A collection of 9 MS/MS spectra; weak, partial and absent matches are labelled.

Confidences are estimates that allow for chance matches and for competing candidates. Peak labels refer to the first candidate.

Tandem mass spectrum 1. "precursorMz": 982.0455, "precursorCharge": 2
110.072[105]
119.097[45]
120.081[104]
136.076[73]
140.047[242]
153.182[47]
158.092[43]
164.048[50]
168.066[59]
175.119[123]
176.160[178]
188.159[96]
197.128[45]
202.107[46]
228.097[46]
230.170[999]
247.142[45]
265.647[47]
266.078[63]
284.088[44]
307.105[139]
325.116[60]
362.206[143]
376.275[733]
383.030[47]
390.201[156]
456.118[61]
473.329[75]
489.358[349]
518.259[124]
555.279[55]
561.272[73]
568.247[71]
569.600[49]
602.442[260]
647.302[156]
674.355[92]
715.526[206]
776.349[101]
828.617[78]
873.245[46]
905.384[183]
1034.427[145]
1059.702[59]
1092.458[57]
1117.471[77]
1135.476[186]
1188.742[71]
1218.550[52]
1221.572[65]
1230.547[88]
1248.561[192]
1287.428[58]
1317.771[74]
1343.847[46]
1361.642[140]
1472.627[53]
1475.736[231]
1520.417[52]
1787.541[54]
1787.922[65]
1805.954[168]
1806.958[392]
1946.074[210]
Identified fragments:
y1 376.28
y2 489.36
y3 602.44
y4 715.53
y5 828.62
b1 390.20
b2 518.26
b3 647.30
b4 776.35
b5 905.38
b6 1034.43
b7 1135.48
b8 1248.56
b9 1361.64
b7-18 1117.47
b8-18 1230.55
a1 362.21
tag ion 230.17
Top candidate: [+229.1629]-C[+57.0215]QEEEETILLIK[+229.1629] (firm)

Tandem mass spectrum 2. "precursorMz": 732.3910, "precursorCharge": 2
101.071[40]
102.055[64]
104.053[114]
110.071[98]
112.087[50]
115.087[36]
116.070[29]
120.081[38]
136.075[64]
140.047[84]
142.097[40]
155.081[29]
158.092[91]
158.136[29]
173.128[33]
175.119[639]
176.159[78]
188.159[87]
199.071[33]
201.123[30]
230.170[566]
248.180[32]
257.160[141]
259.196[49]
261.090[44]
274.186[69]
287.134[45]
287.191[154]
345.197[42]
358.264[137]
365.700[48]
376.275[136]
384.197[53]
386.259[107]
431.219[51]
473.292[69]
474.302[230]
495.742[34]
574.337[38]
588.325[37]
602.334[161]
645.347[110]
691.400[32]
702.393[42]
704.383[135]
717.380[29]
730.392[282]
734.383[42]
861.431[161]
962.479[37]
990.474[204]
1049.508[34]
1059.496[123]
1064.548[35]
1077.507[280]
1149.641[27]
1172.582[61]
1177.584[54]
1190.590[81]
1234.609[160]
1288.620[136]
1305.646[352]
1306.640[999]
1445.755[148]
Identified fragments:
y1 175.12
y2 274.19
y4 474.30
y6 734.38
y10 1177.58
b1 287.19
b2 386.26
b3 473.29
b4 602.33
b5 730.39
b6 861.43
b7 990.47
b8 1077.51
b9 1190.59
y1-17 158.09
y2-17 257.16
b8-18 1059.50
b9-18 1172.58
a1 259.20
a2 358.26
a4 574.34
a5 702.39
a7 962.48
a8 1049.51
internal SI-28 173.13
internal SI 201.12
internal ME 261.09
Q immonium 101.07
E immonium 102.06
M immonium 104.05
R-17 immonium 112.09
tag ion 230.17
Top candidate: [+229.1629]-GVSEQMESIVR (firm)

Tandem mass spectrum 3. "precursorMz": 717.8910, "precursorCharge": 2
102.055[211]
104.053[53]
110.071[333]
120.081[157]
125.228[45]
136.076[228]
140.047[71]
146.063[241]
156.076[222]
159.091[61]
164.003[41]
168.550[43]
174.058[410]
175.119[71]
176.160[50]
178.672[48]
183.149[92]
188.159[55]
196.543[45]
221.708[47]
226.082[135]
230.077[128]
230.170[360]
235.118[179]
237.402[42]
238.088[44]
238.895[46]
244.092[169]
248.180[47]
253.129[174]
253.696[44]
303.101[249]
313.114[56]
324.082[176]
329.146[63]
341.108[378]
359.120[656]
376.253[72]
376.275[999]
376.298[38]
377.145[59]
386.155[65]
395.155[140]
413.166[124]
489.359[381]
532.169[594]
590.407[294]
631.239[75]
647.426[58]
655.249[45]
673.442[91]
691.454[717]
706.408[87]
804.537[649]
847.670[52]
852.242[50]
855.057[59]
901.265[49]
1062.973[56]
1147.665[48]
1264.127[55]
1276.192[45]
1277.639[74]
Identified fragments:
y1 376.28
y2 489.36
y3 590.41
y4 691.45
y5 804.54
b1 174.06
b2 303.10
b4 532.17
b5 631.24
y4-18 673.44
a1 146.06
internal EN-18 226.08
internal ND 230.08
internal EN 244.09
internal NDV 329.15
internal END-18 341.11
internal END 359.12
E immonium 102.06
M immonium 104.05
tag ion 230.17
Top candidate: [+42.0106]-MENDVLTTLK[+229.1629] (firm)

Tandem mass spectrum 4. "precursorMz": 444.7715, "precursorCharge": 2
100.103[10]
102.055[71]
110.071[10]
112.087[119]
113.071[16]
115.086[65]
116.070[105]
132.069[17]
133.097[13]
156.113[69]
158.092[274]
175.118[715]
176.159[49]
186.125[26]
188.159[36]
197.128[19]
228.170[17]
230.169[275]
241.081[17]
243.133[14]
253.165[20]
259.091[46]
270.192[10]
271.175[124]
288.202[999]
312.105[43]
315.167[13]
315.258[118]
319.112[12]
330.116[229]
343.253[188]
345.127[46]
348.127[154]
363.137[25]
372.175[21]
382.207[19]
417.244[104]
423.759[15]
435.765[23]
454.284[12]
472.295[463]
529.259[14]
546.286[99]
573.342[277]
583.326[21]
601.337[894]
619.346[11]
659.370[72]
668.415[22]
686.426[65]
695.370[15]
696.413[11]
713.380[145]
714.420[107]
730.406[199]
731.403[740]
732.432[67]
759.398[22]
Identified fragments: nothing assigned
Top candidate: no reliable match

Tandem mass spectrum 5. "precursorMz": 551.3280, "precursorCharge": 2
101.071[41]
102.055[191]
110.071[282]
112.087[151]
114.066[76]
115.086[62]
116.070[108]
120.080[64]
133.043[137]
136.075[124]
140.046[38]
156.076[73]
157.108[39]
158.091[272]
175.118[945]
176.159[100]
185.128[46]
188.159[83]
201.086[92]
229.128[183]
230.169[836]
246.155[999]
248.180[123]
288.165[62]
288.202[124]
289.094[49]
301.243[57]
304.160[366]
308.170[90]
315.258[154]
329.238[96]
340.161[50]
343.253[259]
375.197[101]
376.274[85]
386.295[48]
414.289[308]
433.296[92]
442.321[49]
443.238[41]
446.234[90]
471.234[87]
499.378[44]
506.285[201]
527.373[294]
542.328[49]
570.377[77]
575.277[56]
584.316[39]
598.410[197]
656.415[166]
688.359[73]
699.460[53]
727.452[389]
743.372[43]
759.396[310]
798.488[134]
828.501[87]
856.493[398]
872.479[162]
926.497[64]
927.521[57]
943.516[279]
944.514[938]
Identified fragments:
y1 175.12
y2 246.16
y3 375.20
y5 575.28
y6 688.36
y7 759.40
b1 343.25
b2 414.29
b3 527.37
b4 598.41
b5 727.45
b6 856.49
y1-18 157.11
y1-17 158.09
y2-17 229.13
a1 315.26
a2 386.30
a3 499.38
a5 699.46
a6 828.50
internal AI 185.13
internal AE 201.09
E immonium 102.06
R-17 immonium 112.09
tag ion 230.17
Top candidate: [+229.1629]-LAIAEEAR (tentative) or [+229.1629]-LALEAEAR (speculative)
More than one sequence is compatible with the scan.

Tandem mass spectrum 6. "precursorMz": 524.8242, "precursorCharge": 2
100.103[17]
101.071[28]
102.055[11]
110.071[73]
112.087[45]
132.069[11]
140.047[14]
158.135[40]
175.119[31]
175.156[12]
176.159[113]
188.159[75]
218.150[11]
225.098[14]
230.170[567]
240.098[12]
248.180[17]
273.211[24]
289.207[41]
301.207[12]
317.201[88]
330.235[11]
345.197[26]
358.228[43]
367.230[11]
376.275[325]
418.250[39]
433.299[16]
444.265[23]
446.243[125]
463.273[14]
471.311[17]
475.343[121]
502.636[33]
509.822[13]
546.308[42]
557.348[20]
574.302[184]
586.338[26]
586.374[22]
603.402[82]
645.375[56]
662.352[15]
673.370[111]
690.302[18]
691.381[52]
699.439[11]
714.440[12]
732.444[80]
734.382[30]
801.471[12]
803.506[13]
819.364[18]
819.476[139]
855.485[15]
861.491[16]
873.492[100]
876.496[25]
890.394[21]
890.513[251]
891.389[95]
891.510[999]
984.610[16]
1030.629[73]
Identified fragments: nothing assigned
Top candidate: unknown

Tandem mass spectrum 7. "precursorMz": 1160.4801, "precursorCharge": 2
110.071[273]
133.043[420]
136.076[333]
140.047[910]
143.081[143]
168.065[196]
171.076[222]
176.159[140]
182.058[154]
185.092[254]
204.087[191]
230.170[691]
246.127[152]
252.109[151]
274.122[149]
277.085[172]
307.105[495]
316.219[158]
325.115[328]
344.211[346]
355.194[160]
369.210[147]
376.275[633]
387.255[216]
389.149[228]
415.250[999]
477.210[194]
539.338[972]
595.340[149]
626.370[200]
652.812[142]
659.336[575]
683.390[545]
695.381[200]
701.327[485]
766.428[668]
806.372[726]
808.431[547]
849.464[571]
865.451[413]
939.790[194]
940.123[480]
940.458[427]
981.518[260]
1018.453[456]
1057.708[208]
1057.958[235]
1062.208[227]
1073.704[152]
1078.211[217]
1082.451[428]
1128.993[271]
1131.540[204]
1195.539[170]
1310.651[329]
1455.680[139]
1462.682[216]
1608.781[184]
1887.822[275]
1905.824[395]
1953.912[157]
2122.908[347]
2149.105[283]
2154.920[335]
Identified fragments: nothing assigned
Top candidate: no confident match

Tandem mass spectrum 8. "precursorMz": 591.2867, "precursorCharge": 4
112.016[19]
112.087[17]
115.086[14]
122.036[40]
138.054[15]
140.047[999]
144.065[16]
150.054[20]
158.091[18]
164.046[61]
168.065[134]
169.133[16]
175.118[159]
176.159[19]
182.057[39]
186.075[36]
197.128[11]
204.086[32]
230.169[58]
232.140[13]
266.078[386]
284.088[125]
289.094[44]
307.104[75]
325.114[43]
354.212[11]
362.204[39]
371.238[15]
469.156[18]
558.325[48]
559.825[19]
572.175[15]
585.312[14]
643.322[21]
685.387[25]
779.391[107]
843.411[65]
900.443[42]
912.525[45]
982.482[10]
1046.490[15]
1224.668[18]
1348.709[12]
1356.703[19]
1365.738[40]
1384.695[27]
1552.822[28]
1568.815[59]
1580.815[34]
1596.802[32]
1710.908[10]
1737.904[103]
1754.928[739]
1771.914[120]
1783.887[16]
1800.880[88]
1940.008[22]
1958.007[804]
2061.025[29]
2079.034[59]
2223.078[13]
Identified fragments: nothing assigned
Top candidate: not identified

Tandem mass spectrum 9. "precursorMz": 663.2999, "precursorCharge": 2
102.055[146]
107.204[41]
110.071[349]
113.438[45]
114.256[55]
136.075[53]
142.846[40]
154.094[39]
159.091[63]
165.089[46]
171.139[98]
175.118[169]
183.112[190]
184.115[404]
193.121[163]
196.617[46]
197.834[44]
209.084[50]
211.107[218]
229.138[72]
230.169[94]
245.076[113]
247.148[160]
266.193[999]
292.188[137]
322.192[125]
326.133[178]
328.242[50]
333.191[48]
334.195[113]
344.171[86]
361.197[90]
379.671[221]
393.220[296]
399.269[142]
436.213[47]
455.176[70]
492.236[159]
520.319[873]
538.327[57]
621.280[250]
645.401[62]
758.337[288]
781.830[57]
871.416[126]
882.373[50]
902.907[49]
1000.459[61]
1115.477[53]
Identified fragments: nothing assigned
Top candidate: unidentified

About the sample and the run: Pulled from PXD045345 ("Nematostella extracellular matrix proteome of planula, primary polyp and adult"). Organism of origin: Nematostella vectensis. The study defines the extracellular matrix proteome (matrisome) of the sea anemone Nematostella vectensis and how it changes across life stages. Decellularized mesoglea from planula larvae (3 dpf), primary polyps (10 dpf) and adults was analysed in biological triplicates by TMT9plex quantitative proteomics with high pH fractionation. The protein sample was treated with trypsin for digestion. Instrument used: Q Exactive.